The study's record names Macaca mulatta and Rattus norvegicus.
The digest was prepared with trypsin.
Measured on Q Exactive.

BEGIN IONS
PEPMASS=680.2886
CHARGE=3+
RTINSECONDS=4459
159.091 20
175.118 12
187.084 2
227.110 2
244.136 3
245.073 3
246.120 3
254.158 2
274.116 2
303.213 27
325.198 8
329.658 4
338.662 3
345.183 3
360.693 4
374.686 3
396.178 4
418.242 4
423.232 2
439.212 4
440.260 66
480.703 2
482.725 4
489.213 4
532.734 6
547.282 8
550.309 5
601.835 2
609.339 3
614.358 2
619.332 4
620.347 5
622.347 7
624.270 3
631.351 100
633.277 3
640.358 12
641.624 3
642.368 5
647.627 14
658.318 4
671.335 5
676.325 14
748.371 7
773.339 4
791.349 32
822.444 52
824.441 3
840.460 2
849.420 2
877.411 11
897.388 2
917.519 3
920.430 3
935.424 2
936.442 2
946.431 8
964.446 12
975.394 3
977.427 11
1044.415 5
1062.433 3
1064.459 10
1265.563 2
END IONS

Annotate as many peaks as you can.
791.349 y6
303.213 y2
159.091 immonium W
676.325 y5
647.627 parent-H3PO4^3
964.446 b9-H3PO4
175.118 y1
877.411 b8-H3PO4
977.427 y7
1064.459 y8
325.198 b3
547.282 y4
748.371 b7-H3PO4
532.734 y8^2
550.309 b5
1044.415 b9-H2O
619.332 b6-H3PO4
329.658 y5-H2O^2
396.178 y6^2
482.725 b9-H3PO4^2
658.318 y5-H2O
439.212 b8-H3PO4^2
773.339 y6-H2O
489.213 y7^2
418.242 y3
975.394 b8
374.686 b7-H3PO4^2
633.277 b11-H3PO4^2
1062.433 b9
338.662 y5^2
1265.563 b11-H3PO4
480.703 y7-NH3^2
274.116 SW internal
935.424 y15-H3PO4^2

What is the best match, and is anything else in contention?
APRPQS(ph)EESWDEEDKR 99%

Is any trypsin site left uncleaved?
After K15; 1 in total.

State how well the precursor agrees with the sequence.
Against the calculated m/z of 680.2883, the error is +0.5 ppm.

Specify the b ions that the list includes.
b3, b5, b8 and b9.

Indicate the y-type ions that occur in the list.
y1, y2, y3, y4, y5, y6, y7 and y8.